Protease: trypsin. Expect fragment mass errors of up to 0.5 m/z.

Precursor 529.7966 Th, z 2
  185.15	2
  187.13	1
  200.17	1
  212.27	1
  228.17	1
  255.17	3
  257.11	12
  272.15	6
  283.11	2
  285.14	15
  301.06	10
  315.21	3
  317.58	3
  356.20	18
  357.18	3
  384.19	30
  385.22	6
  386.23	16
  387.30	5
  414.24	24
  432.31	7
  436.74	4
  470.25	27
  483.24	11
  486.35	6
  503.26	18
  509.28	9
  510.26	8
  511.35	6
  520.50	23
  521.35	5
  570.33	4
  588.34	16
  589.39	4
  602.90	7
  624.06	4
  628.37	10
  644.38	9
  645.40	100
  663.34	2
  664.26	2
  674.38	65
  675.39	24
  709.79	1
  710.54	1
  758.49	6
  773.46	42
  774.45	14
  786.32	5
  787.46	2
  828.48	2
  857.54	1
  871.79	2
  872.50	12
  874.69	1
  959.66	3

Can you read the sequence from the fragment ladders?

At charge 2+, a precursor m/z of 529.7966 gives a neutral mass of 1057.579 Da.

Series: y; read from: C-terminus; start: water plus a proton (19.018):
y? 185.15: +166.13 = a stretch that the mass alone does not identify
y? 385.22: +200.07 = a gap consistent with A + E, or L/I + S, or T + V
y? 645.40: +260.18 = a gap consistent with E + M, or F + L/I, or L/I + M(+15.99), or P + Y
y? 758.49: +113.09 = L/I
y? 872.50: +114.01 = N
y? 959.66: +87.16 = S
From the final y ion to the whole peptide (MH+): 98.93 = V

Beginning at a proton (1.007), read the b ions from the N-terminus:
b? 187.13: +186.12 = a gap consistent with W, or A + D, or E + G, or S + V
b? 301.06: +113.93 = N
b? 414.24: +113.18 = L/I
b? 511.35: +97.11 = P
b? 674.38: +163.03 = Y
Spacing between the final b ion and MH+ minus water: 366.20 = a stretch that the mass alone does not identify

Partial sequence: VSNLPY<gap 200.07><gap 166.13>. L = Leu or Ile.

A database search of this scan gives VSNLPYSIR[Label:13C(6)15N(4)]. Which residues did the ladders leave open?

200.07 Da is SI, whose residues add up to 200.116.
166.13 Da is R[Label:13C(6)15N(4)], whose residues add up to 166.109.
Calculated mass 1057.580 Da; observed 1057.579 Da.

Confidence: 95%
Marked peaks:
185.15 y1
187.13 b2
283.11 b3-H2O
301.06 b3
385.22 y3
386.23 a4
414.24 b4
436.74 y7++
511.35 b5
628.37 y5-NH3
645.40 y5
674.38 b6
675.39 b6 isotope
758.49 y6
872.50 y7
959.66 y8